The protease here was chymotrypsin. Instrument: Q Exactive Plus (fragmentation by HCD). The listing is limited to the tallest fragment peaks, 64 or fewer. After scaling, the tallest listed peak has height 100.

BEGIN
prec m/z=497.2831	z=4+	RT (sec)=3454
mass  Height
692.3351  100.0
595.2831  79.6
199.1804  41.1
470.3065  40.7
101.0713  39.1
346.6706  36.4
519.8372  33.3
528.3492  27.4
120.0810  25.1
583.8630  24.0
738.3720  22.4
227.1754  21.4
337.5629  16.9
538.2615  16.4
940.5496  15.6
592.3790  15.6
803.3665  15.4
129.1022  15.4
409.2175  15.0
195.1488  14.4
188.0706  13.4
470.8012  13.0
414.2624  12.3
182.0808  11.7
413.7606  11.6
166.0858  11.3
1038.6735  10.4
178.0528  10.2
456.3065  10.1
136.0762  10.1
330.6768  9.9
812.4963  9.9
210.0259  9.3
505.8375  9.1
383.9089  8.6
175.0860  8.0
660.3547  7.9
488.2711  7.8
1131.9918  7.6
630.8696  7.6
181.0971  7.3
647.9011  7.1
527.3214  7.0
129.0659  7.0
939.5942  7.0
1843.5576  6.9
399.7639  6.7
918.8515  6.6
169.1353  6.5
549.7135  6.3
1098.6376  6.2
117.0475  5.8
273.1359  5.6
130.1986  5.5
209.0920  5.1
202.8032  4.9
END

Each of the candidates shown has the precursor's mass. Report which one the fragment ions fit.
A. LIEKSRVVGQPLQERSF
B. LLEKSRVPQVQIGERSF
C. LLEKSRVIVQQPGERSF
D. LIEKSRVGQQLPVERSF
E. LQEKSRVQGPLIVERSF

Select C (LLEKSRVIVQQPGERSF). Matched b and y ions by option: 5 for A, 6 for B, 14 for C, 6 for D and 3 for E.

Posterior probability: 0.99
Fragment matches: 101.0713 immonium Q | 120.0810 immonium F | 166.0858 y1+ | 199.1804 a2+ | 227.1754 b2+ | 346.6706 y6++ | 409.2175 y3+ | 413.7606 b7++ | 414.2624 b7++ isotope | 470.3065 b8++ | 519.8372 b9++ | 538.2615 y4+ | 583.8630 b10++ | 595.2831 y5+ | 647.9011 b11++ | 692.3351 y6+ | 803.3665 y7-NH3+ | 939.5942 b8+ | 1038.6735 b9+